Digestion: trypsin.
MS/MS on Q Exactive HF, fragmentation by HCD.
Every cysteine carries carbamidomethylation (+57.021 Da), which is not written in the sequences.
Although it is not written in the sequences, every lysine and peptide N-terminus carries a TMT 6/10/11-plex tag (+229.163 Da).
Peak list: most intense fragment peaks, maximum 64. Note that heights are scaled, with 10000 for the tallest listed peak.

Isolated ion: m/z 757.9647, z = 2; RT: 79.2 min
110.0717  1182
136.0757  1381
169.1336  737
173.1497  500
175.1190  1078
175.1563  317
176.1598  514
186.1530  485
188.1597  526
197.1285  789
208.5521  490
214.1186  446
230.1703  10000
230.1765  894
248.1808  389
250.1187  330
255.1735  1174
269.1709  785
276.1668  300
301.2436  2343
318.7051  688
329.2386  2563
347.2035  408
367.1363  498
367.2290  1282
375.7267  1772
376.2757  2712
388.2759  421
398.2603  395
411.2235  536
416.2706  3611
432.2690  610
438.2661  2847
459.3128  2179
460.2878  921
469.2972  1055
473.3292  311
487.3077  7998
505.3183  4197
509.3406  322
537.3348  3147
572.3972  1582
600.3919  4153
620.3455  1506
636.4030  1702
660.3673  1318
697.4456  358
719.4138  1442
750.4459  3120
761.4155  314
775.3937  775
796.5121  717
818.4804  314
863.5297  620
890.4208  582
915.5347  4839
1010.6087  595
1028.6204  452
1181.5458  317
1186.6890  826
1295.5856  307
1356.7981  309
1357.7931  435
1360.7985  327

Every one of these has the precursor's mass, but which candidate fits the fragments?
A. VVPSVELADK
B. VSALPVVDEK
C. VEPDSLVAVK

B
Totals of matched b and y ions: 3 for A, 15 for B and 3 for C.

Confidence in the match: secure
Peaks accounted for: {"whole tag": 230.1703, "b3": 487.3077, "y6": 915.5347, "y2": 505.3183, "b4": 600.3919, "b2": 416.2706, "y1": 376.2757, "b1": 329.2386, "a1": 301.2436, "a3": 459.3128, "a4": 572.3972, "y3": 620.3455, "y4": 719.4138, "b3-H2O": 469.2972, "y9": 1186.6890, "int. PV": 197.1285, "int. PV-CO": 169.1336, "b6": 796.5121, "b8": 1010.6087, "int. PVVD": 411.2235, "y7": 1028.6204, "a2": 388.2759, "b2-H2O": 398.2603, "b5": 697.4456, "y5": 818.4804}
Another precursor seems to contribute: HAVVNLINYQDDAELATR (3+, m/z 757.74): y1 175.1190, y2 276.1668, y3 347.2035, b2 438.2661, y4 460.2878, b3 537.3348, b4 636.4030, y6 660.3673, b5 750.4459, y7 775.3937, b6 863.5297, y8 890.4208, y10 1181.5458, y11 1295.5856